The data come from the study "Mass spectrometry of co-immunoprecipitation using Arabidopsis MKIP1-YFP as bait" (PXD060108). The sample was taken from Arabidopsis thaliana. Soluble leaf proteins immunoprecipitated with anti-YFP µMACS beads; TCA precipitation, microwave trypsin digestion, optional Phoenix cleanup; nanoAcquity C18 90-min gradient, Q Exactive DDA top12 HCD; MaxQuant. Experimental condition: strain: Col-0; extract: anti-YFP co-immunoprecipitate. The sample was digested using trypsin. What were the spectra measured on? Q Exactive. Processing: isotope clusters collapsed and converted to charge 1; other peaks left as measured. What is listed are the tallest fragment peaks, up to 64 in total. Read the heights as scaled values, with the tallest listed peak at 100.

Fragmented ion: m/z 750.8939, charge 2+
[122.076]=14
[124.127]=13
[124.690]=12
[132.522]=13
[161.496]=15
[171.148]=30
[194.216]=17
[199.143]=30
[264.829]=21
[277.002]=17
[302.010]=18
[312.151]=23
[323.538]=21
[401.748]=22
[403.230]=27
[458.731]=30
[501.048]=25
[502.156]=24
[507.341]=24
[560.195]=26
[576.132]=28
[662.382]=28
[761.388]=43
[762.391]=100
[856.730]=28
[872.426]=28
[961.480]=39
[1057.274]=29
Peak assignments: {"y(3) +QQK": 403.230, "y(6) +PNF": 761.388, "b(2) +VV": 199.143, "y(7)-NH3": 872.426, "a(2)": 171.148}
Sequence: VVENVAQPNFQQK, 0.90
Formula: C66H105N19O21 | Explained intensity: 21% | Bonds covered: 3 of 12 | Order taken from the database: E3-Q7, P8-F10, Q11-K13